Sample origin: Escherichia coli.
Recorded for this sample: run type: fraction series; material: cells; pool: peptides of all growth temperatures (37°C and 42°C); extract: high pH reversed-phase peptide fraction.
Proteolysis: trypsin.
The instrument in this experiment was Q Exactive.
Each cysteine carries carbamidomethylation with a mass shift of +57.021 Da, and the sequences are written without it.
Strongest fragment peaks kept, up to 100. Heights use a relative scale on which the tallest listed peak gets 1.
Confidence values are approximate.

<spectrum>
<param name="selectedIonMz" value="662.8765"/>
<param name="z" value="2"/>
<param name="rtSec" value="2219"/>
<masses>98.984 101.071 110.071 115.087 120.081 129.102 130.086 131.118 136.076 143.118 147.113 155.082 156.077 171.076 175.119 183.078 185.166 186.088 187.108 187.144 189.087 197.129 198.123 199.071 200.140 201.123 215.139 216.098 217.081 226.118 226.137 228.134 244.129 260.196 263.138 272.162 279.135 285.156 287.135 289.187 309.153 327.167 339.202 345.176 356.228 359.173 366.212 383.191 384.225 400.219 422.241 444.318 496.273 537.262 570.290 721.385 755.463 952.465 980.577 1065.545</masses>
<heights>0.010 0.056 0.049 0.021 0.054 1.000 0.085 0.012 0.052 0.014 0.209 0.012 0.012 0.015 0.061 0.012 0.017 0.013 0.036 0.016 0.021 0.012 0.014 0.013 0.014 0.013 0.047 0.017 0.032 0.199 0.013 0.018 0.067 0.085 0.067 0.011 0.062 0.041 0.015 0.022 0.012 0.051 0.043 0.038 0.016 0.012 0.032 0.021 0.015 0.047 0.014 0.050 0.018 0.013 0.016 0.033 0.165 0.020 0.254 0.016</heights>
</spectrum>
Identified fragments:
y1 +K 147.113
y2 +L 260.196
y4 +AL 444.318
y7 +PVN[Deamidated] 755.463
y9 +PQ 980.577
b2 +TD 217.081
b3 +K 345.176
b5 +PQ 570.290
b9 952.465
b10 +L 1065.545
y1-H2O 129.102
y1-NH3 130.086
b2-H2O 199.071
b3-H2O 327.167
a2 189.087
int(PVN[Deamidated]A) 383.191
int(PQPV) 422.241
int(PVN[Deamidated]AL) 496.273
int(PQPVN[Deamidated]) 537.262
immonium Q 101.071
Best match: TDKPQPVN[Deamidated]ALLK - 95%
Elemental formula: C59H101N15O19 | Calculated mass: 1323.7398 Da | Mass error: -1.0 ppm | Share of listed intensity explained: 64% | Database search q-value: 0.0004 | From protein: Outer membrane protein TolC (tolC, P02930) | Residues: 225-236 | Measured neutral mass: 1323.738 Da | Order taken from the database: T1-D2, P4-Q5, P6-N8